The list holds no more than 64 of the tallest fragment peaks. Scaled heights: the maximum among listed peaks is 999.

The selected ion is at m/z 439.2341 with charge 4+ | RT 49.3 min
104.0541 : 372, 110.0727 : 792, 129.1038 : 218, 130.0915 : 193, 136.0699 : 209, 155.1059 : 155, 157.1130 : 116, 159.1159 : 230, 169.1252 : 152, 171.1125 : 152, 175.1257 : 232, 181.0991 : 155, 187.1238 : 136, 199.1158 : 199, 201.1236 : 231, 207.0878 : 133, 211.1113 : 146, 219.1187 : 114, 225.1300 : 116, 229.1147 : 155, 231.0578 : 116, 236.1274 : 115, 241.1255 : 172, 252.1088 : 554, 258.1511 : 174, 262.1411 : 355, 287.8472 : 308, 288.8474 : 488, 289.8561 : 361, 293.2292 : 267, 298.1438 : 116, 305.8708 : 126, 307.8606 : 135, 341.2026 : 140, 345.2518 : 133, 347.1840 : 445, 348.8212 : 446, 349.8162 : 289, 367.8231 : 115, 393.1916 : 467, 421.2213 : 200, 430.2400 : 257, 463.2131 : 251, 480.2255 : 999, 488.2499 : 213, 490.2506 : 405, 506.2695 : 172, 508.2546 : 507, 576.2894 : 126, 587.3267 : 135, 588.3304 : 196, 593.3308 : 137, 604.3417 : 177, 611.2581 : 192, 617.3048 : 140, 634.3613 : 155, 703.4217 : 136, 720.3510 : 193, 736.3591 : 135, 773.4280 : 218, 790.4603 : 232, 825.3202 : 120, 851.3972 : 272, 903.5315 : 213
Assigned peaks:
604.3417: y5
703.4217: y6 +V
790.4603: y7 +S
903.5315: y8 +I
258.1511: b2 +RT
421.2213: b3 +Y
211.1113: b3²⁺
508.2546: b4 +S
736.3591: b6 +LD
851.3972: b7 +D
488.2499: y4-NH3
587.3267: y5-NH3
773.4280: y7-NH3
241.1255: b2-NH3
490.2506: b4-H2O
430.2400: int. VSSR
Best candidate: RTYSLDDISVVSSRR (99%)
Elemental formula: C73H124N24O26
Precursor error: -2.6 ppm
Intensity explained: 23%
Bonds covered: 8 of 14
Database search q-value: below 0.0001
From protein: IMP dehydrogenase/GMP reductase (Cgl0604, Q8NSR4)
Residues: 15-29
Protein's organism: Corynebacterium glutamicum

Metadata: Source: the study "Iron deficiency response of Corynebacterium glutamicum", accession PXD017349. Material from Corynebacterium glutamicum ATCC 13032 was analysed. Conditions of this sample: strain: ATCC 13032; genotype: wild type; material: cells; medium: glucose minimal medium; time: late exponential phase; treatment: regular iron; dose: 36 µM iron. Protease for the digest: trypsin. Measured on TripleTOF 6600.